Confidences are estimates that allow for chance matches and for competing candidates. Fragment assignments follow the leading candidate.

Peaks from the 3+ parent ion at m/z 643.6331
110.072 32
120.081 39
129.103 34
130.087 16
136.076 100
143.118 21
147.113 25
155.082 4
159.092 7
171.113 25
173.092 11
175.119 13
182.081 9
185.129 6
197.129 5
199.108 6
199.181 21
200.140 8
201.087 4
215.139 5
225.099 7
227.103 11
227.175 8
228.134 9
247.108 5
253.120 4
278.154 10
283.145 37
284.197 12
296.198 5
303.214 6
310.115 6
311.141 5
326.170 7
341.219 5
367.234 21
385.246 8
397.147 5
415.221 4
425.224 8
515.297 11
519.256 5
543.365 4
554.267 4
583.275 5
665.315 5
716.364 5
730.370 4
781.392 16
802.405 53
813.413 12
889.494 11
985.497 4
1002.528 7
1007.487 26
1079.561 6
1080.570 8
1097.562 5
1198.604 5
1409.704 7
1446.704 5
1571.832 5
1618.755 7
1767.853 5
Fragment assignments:
ion	m/z
y1 +K	147.113
y2 +M	278.154
y3 +F	425.224
y4 +E	554.267
y6 +VQ	781.392
y8 +PE	1007.487
y12	1446.704
y14 +GD	1618.755
b2 +YF	311.141
y1-H2O	129.103
y1-NH3	130.087
a2	283.145
int(PE-CO)	199.108
int(VQ-CO)	200.140
int(HS)	225.099
int(PE)	227.103
int(VQ)	228.134
int(GDH)	310.115
int(PEV)	326.170
int(GDHS)	397.147
int(PEVQE)	583.275
Imm-H	110.072
Imm-F	120.081
Imm-Y	136.076
Interpretation: YFGDHSSKPEVQEFMK - very strong
Modifications: none | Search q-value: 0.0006 | Precursor neutral mass: 1927.877 Da | Order not shown by the fragments: Y1-F2, G3-D4, H5-K8, P9-E10, V11-Q12

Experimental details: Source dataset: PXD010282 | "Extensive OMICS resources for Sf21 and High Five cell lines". The study covers Spodoptera frugiperda and Trichoplusia ni. Sample conditions: strain: Sf21; material: cells; extract: tryptic peptides, high pH reversed-phase prefractionated; method: MaxQuant Andromeda peak list, HCD FTMS. Digestion protease: trypsin. The software merged each recognised isotope cluster into one peak at charge 1.